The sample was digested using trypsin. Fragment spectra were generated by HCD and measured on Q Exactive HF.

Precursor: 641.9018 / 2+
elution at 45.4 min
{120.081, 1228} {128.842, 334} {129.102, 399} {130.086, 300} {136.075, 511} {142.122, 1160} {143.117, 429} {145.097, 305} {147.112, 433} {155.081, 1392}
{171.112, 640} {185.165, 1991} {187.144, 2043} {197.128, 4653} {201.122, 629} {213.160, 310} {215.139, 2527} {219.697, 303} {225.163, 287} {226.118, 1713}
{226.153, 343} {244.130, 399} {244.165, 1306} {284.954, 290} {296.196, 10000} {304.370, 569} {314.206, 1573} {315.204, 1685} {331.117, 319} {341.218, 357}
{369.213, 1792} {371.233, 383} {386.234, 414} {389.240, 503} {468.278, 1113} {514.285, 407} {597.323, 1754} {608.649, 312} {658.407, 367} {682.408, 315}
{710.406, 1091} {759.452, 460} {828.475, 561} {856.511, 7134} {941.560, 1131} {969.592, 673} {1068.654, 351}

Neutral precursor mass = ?
1281.789 Da, where the mass equals 2 times (m/z − 1.00728).

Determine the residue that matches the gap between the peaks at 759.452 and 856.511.
Delta = 97.059; match: proline (P) (residue mass 97.053).

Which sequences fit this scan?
{"ITVIPTGLVELK": "99%"}

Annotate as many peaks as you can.
129.102: y1-H2O; 130.086: y1-NH3; 143.117: int GL-CO; 147.112: y1; 171.112: int GL; 185.165: int VI-CO; 187.144: a2; 197.128: b2-H2O; 201.122: int TV; 213.160: int VI; 215.139: b2; 296.196: b3-H2O; 314.206: b3; 369.213: int IPTG; 371.233: y3-H2O; 389.240: y3; 468.278: int PTGLV; 597.323: int PTGLVE; 658.407: y6; 682.408: b7; 759.452: y7; 856.511: y8; 969.592: y9; 1068.654: y10